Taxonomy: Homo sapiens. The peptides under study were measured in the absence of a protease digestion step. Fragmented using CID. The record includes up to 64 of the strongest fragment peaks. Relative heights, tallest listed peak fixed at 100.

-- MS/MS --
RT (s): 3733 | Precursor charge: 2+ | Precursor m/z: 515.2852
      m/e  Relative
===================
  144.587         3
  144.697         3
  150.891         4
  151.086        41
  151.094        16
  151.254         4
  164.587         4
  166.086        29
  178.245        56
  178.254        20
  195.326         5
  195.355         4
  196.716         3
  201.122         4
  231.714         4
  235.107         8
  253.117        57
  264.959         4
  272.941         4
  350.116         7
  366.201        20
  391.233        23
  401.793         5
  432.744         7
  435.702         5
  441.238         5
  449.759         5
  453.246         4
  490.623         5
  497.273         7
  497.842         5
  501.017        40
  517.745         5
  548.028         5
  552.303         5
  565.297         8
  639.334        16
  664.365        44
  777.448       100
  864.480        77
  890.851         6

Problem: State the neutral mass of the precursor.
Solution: It is 1028.556 Da, since (m/z − 1.00728) × 2 gives that value.

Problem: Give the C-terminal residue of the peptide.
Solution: F = phenylalanine.

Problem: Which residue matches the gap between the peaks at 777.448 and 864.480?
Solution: Subtraction gives 87.032, which matches the residue mass of serine (S) (87.032).

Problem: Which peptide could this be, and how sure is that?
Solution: {"KYVSSVLSF": "99%"}

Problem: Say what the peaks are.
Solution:
- 166.086: y1
- 201.122: internal LS
- 235.107: y2-H2O
- 253.117: y2
- 366.201: y3
- 391.233: b3
- 432.744: b8++
- 552.303: y5
- 565.297: b5
- 639.334: y6
- 664.365: b6
- 777.448: b7
- 864.480: b8

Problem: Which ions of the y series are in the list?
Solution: y1, y2, y3, y5 and y6.

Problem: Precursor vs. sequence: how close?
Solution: From the calculated m/z, 515.2844, an error of +1.6 ppm follows.